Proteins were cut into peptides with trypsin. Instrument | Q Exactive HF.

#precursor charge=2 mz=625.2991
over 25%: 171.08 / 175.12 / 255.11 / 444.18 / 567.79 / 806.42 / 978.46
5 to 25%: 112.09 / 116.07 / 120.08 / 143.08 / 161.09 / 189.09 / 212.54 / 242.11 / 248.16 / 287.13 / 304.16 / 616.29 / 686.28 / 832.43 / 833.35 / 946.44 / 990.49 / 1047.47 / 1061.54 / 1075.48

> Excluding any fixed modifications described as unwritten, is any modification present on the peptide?
None.

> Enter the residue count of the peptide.
Number of residues: 10.

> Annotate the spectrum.
y1+	175.12
y2+	304.16
y6+	806.42
y8+	978.46
y9++	567.79
b4+	444.18
b6+	686.28
b7+	833.35
b8+	946.44
b9+	1075.48
y2-NH3+	287.13
b2-NH3+	255.11
p-H2O++	616.29
R-NH3 immonium	112.09
F immonium	120.08

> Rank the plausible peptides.
DRGDNQFLER
Reliability: 0.99

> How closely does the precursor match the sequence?
Theory gives m/z 625.2996; the error is then -0.9 ppm.

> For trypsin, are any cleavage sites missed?
1 skipped, after R2.

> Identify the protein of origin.
Small ribosomal subunit protein uS5 (rpsE, A0A4Y4B1K9, Microbacterium maritypicum), residues 54 to 63.